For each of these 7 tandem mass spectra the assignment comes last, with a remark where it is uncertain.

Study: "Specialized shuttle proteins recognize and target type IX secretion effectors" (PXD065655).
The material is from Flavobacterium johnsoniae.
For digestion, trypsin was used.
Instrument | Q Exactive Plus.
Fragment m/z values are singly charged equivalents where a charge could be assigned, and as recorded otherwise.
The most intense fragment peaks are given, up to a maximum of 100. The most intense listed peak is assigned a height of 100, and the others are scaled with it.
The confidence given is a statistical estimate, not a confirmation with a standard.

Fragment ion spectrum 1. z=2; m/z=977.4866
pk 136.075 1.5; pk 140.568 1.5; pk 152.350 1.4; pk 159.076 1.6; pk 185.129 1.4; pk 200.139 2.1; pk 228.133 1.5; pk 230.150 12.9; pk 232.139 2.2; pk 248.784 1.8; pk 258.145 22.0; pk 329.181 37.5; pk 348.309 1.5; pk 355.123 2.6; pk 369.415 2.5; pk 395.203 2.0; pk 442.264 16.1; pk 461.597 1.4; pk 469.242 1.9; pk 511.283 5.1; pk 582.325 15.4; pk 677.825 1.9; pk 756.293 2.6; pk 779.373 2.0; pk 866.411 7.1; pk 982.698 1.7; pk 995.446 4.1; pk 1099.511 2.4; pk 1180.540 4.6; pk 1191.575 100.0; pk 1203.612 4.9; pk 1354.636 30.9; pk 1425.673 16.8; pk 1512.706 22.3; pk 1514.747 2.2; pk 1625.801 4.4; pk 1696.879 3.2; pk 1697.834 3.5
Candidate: [Carbamidomethyl]-SLALSAYPVESAGQGAYGR
Estimated confidence: fair
Ion assignments: Imm-Y = 136.08; internal SA = 159.08; internal LA = 185.13; a(2) = 230.15; y(2) = 232.14; b(2) = 258.15; b(3) = 329.18; y(3) = 395.20; b(4) = 442.26; b(5)-H2O = 511.28; b(6)-H2O = 582.33; y(13)++ = 677.83; y(8) = 779.37; y(9) = 866.41; y(10) = 995.45; y(12) = 1191.58; y(13) = 1354.64; y(14) = 1425.67; y(15) = 1512.71; y(16) = 1625.80

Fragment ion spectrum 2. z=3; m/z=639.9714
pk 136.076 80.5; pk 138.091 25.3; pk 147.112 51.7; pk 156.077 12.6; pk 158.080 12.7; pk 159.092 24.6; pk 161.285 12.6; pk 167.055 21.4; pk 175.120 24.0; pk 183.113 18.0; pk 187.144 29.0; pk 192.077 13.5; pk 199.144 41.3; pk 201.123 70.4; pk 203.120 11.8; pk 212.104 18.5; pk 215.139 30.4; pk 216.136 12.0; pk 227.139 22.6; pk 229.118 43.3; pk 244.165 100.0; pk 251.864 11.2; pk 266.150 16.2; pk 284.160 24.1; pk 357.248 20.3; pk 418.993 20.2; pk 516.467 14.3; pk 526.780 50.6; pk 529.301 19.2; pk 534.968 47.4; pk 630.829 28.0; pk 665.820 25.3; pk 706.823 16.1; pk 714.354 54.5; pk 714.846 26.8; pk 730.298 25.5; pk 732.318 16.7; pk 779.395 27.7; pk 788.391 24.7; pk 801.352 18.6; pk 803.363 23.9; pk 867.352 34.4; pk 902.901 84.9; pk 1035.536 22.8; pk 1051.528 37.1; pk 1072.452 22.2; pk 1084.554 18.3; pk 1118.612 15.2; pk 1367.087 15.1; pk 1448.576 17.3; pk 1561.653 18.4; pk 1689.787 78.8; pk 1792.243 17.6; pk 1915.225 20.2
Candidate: LDDFPH[Carbamidomethyl]TGAQSYGDLPK
Estimated confidence: fair
Ion assignments: Imm-Y = 136.08; y(1) = 147.11; a(2) = 201.12; y(2)-NH3 = 227.14; b(2) = 229.12; y(2) = 244.17; y(3) = 357.25; y(5) = 529.30; y(12)++ = 665.82; y(13)++ = 714.35; y(7) = 779.40; y(16)++ = 902.90; b(14) = 1561.65; y(15) = 1689.79

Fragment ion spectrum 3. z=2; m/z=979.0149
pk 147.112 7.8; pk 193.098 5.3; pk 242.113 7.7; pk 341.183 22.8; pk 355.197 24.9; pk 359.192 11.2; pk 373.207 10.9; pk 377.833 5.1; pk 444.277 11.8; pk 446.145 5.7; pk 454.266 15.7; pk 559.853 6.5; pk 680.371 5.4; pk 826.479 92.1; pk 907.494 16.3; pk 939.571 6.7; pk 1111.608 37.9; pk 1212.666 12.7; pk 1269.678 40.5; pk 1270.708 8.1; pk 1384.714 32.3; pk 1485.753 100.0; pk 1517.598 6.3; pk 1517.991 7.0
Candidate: VTGTITDGTGS[Formyl]LPGANVQIK
Estimated confidence: tentative
Ion assignments: y(1) = 147.11; b(4)-H2O = 341.18; b(4) = 359.19; internal TGTI = 373.21; b(5)-H2O = 454.27; y(8) = 826.48; y(9) = 939.57; y(11) = 1111.61; y(12) = 1212.67; y(13) = 1269.68; y(14) = 1384.71; y(15) = 1485.75

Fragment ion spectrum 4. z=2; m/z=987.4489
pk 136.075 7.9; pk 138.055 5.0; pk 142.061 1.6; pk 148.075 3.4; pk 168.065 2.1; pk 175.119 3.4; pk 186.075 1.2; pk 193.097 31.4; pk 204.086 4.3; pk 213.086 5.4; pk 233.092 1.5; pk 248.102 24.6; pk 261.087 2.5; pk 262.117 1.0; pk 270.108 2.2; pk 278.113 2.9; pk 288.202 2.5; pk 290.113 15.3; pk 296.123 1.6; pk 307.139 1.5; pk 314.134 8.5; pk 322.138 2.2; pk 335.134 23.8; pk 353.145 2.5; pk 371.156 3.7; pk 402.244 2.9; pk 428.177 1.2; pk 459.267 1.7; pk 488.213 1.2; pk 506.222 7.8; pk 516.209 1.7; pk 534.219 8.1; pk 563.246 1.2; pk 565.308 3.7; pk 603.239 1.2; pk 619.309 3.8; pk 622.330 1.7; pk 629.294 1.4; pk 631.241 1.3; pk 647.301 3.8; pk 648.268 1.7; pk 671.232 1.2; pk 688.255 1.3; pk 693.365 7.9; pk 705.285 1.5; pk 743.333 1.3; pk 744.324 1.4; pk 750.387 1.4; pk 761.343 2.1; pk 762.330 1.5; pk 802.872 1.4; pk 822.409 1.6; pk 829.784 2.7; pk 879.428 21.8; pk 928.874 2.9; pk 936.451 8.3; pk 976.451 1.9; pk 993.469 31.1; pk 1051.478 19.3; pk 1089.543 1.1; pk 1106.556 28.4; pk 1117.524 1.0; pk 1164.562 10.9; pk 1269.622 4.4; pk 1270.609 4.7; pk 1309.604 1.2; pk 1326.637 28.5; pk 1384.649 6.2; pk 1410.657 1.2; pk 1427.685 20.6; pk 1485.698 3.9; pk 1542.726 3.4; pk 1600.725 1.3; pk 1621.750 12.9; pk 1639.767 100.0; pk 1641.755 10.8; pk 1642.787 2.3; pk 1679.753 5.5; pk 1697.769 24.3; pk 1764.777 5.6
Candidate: [Carbamidomethyl]-YNPDTGYLNGEQYNIR
Estimated confidence: fair
Ion assignments: Imm-Y = 136.08; y(1) = 175.12; a(1) = 193.10; internal PD = 213.09; internal YN = 278.11; y(2) = 288.20; internal PDT-H2O = 296.12; a(2) = 307.14; internal PDT = 314.13; internal TGY = 322.14; b(2) = 335.13; internal PDTG = 371.16; y(3) = 402.24; internal NPDT = 428.18; internal PDTGY = 534.22; y(4) = 565.31; internal PDTGYL = 647.30; b(6)-NH3 = 688.26; y(5) = 693.37; b(6) = 705.29; y(6) = 822.41; y(7) = 879.43; y(8)-NH3 = 976.45; y(8) = 993.47; y(9) = 1106.56; y(10) = 1269.62; y(11)-NH3 = 1309.60; y(11) = 1326.64; y(12)-NH3 = 1410.66; y(12) = 1427.69; y(13) = 1542.73; y(14)-H2O = 1621.75; y(14) = 1639.77

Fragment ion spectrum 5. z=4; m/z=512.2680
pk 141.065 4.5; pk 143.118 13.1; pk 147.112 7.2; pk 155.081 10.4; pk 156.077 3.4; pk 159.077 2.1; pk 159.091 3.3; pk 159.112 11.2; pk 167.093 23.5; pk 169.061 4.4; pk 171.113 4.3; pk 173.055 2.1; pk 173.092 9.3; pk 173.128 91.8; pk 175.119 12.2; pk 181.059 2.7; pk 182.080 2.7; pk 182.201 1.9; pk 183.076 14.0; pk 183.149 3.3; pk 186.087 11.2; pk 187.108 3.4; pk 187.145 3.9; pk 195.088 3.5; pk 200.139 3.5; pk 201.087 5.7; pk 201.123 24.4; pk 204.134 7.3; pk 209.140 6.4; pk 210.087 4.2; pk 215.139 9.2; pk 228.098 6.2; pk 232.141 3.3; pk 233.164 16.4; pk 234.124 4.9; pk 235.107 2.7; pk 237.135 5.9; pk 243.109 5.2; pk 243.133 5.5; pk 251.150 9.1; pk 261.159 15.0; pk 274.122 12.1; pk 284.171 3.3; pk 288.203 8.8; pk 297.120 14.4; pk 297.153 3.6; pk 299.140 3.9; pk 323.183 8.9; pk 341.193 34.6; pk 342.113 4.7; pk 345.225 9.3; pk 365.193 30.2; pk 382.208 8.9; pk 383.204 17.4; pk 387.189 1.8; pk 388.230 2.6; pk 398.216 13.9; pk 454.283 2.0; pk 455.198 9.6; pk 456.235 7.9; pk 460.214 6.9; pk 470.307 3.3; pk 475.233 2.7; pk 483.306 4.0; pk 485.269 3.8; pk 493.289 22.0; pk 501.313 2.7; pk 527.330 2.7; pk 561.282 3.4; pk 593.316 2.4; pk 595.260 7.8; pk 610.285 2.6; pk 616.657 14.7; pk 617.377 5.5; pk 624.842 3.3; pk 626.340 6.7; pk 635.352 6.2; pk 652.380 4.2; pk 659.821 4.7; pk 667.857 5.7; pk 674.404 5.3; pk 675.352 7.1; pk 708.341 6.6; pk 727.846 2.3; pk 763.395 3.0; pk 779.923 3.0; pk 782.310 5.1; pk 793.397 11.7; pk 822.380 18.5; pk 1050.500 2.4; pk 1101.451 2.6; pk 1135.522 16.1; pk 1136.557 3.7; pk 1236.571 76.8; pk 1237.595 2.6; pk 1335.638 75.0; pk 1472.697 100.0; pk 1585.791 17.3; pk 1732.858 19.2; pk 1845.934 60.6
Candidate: SILFLHVTGEE[Carbamidomethyl]HGLHGSR
Estimated confidence: fair
Not ruled out: SILFLHVTGE[Carbamidomethyl]EHGLHGSR, speculative
Localization is not certain.
Ion assignments (first sequence): internal TG-H2O = 141.07; internal GL-CO = 143.12; internal TG = 159.08; internal HG-CO = 167.09; internal GL = 171.11; a(2) = 173.13; y(1) = 175.12; internal HG = 195.09; b(2) = 201.12; internal HV-CO = 209.14; internal LF-CO = 233.16; internal HV = 237.14; internal LH = 251.15; internal LF = 261.16; internal GLHG = 365.19; internal VTGE = 387.19; internal FLH = 398.22; y(4) = 456.24; y(8)++ = 475.23; y(6) = 626.34; y(13)-H2O++ = 727.85; y(7) = 763.40; y(14)++ = 793.40; y(10) = 1135.52; y(11) = 1236.57; y(12) = 1335.64; y(13) = 1472.70; y(14) = 1585.79; y(15) = 1732.86; y(16) = 1845.93

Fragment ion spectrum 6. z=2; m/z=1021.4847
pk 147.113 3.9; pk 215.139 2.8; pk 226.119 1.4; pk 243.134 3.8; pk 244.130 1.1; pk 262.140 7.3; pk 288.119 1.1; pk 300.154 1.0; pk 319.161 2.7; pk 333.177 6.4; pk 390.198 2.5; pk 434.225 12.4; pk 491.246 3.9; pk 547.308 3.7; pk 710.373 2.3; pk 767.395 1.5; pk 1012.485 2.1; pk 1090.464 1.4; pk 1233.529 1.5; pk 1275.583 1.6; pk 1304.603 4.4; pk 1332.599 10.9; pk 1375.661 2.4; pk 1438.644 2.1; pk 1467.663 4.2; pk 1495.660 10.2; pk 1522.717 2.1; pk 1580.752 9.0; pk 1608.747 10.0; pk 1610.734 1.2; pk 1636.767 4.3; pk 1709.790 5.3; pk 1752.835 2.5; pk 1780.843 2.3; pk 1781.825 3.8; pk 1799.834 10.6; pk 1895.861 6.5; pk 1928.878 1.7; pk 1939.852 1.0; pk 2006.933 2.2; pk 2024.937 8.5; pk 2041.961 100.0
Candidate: IQFKDYAAWTQD[Carbamidomethyl]EQNK
Estimated confidence: speculative
Not ruled out: IQFKDYAAWTQDE[Carbamidomethyl]QNK, speculative; EIDFEDQGRKYHFTEK, speculative; IQFKD[Carbamidomethyl]YAAWTQDEQNK, speculative
Ion assignments (first sequence): y(1) = 147.11; y(2)-NH3 = 244.13; precursor-H2O++ = 1012.49; b(14) = 1781.83; b(15) = 1895.86; y(15) = 1928.88; precursor = 2041.96

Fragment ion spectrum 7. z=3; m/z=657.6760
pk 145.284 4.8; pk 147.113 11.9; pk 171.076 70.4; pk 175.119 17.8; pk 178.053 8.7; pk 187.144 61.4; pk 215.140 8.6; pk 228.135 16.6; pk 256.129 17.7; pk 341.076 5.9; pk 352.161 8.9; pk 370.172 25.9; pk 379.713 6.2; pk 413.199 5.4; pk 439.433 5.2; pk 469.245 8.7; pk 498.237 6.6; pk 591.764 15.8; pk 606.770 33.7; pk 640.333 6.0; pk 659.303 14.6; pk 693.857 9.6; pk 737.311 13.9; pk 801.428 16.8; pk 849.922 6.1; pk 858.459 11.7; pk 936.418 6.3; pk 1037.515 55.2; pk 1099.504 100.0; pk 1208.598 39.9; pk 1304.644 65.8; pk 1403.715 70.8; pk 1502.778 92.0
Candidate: unidentified